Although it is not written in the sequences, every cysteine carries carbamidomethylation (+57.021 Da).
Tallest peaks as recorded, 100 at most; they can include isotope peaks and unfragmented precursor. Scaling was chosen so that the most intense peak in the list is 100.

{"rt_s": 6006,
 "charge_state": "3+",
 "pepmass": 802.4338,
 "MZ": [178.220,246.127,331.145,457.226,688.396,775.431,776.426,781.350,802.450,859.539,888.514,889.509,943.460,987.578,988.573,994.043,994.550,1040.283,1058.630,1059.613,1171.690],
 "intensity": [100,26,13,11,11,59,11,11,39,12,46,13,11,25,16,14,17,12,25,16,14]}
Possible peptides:
1. CLGFSDK(gg)QIALAVLSTELAVR: 0.90
Modifications: a diglycine remnant of ubiquitin on K7
Elemental formula: C105H177N29O33S
Calculated monoisotopic mass: 2404.2784 Da
Mass error: +0.5 ppm
Share of listed intensity explained: 47%
Bonds covered: 7 of 20
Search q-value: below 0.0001
Protein: Multifunctional protein CAD (CAD, P27708)
Position in protein: 868-888
Marked peaks: y7+ at 775.43, y8+ at 888.51, a2+ at 246.13, y10+ at 1058.63, y9+ at 987.58, y9+ iso1 at 988.57, y11+ at 1171.69, b3+ at 331.15, y6+ at 688.40

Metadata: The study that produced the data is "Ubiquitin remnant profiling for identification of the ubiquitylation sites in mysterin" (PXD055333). In terms of species, the sample is from Homo sapiens. Sample details: strain: HEK293T; material: cells; genotype: mysterin RING finger mutant (H4014N) overexpression; extract: K-ε-GG ubiquitin remnant peptide enrichment. Proteolysis: trypsin. Spectra from Orbitrap Fusion Lumos, fragmentation method HCD.